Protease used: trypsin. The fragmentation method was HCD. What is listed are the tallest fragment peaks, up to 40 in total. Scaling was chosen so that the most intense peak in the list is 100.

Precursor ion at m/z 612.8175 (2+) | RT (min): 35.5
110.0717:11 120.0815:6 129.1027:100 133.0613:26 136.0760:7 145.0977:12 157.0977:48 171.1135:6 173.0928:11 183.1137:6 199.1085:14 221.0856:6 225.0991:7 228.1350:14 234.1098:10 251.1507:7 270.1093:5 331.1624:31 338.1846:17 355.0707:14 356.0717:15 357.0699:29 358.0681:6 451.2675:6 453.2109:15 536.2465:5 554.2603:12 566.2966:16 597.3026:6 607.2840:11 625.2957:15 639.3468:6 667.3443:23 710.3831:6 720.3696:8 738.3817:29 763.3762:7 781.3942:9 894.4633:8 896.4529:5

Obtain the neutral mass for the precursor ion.
M = (m/z − 1.00728) × 2 = 1223.620 Da.

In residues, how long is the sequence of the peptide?
It contains 12 residues.

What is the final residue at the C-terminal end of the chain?
N = asparagine.

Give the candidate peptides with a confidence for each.
GVATDLSHIPTN (very high)

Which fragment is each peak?
H immonium at 110.0717; a2 at 129.1027; y1 at 133.0613; int. AT-CO at 145.0977; b2 at 157.0977; int. VA at 171.1135; int. AT at 173.0928; int. PT at 199.1085; int. SH at 225.0991; b3 at 228.1350; y2 at 234.1098; int. HI at 251.1507; y3 at 331.1624; int. LSH at 338.1846; int. LSHI at 451.2675; int. DLSH at 453.2109; b8-H2O at 763.3762; b8 at 781.3942; b9 at 894.4633; y8 at 896.4529